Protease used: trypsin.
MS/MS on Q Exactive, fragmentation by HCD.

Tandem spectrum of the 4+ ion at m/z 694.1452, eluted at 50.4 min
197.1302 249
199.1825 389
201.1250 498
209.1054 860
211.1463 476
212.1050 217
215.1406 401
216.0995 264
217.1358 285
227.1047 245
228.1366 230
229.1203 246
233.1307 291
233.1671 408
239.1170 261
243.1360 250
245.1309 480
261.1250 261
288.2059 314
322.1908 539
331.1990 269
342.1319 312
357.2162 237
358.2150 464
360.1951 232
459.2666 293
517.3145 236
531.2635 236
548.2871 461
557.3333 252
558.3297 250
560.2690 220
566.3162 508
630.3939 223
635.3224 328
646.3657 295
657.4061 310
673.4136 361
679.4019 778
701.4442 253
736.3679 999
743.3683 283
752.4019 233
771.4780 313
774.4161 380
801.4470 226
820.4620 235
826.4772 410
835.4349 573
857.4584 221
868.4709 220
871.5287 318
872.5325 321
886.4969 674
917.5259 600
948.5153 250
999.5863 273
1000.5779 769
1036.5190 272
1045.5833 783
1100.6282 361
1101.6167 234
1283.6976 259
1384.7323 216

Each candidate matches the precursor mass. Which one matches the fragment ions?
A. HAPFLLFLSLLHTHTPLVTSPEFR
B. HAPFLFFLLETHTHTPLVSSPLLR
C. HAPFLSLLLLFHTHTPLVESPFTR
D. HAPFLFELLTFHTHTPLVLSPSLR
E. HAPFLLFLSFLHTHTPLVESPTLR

Option A. Per candidate, the matched b and y ions number 13 for A, 4 for B, 8 for C, 4 for D and 6 for E.

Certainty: 99%
Matched peaks: 209.11 -> b2; 322.19 -> y2; 331.20 -> b6-H2O 2+; 358.22 -> internal PFL; 531.26 -> y4-NH3; 548.29 -> y4; 566.32 -> b5; 635.32 -> y5; 679.40 -> b6; 736.37 -> y6; 752.40 -> y13-H2O 2+; 826.48 -> b7; 835.43 -> y7; 948.52 -> y8; 1045.58 -> y9; 1283.70 -> y11; 1384.73 -> y12